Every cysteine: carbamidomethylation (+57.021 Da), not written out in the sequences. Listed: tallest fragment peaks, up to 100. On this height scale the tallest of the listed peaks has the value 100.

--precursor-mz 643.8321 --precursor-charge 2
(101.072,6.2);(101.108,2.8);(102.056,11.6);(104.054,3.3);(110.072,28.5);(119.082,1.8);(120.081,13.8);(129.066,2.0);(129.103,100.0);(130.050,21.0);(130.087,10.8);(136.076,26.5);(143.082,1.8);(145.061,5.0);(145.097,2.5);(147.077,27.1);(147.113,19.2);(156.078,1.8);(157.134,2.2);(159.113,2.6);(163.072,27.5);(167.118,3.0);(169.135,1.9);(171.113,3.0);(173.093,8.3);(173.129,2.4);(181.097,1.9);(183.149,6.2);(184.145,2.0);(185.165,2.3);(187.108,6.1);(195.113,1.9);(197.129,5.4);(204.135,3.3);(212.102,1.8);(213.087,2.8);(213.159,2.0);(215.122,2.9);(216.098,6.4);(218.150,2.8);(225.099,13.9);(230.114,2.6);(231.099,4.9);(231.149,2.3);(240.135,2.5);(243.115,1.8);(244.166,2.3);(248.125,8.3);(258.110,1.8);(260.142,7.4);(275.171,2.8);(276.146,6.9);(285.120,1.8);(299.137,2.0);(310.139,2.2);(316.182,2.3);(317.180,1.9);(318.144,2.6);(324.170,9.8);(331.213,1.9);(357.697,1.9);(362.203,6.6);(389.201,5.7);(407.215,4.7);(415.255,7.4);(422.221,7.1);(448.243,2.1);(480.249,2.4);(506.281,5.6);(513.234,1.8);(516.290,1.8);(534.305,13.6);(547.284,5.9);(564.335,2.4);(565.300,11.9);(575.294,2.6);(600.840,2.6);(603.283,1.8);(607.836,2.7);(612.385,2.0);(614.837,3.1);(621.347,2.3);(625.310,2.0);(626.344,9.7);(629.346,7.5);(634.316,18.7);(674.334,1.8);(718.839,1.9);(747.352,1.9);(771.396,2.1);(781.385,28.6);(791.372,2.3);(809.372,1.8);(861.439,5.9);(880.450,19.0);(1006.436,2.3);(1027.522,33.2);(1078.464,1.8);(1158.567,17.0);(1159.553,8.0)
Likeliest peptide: KMFVFSGQSGAK
Confidence: confident, 99%
Modifications: none
Chemical formula: C58H91N15O16S
Theoretical neutral mass: 1285.6489 Da
Precursor error: +0.6 ppm
Intensity explained: 44%
Source protein: Leucine-zipper-like transcriptional regulator 1 (LZTR1, Q8N653)
Precursor neutral mass: 1285.650 Da
Stretches of unproven order: G7-Q8
Assignments: 129.103 (y1-H2O); 1027.522 (y10); 781.385 (y8); 147.113 (y1); 880.450 (y9); 634.316 (y7); 1158.567 (y11); 120.081 (imm(F)); 130.087 (y1-NH3); 260.142 (b2); 362.203 (y4); 216.098 (internal SGA); 101.072 (imm(Q)); 547.284 (y6); 389.201 (b3-H2O); 506.281 (b4); 407.215 (b3); 104.054 (imm(M)); 275.171 (y3); 218.150 (y2); 101.108 (a1); 243.115 (b2-NH3)

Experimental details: The sample material stems from Homo sapiens. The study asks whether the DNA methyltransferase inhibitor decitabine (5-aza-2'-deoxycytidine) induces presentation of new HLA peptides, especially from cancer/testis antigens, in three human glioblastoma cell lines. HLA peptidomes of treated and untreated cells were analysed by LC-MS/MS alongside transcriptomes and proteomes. Conditions of this sample: material: glioblastoma cell line cells. Ions fragmented via HCD.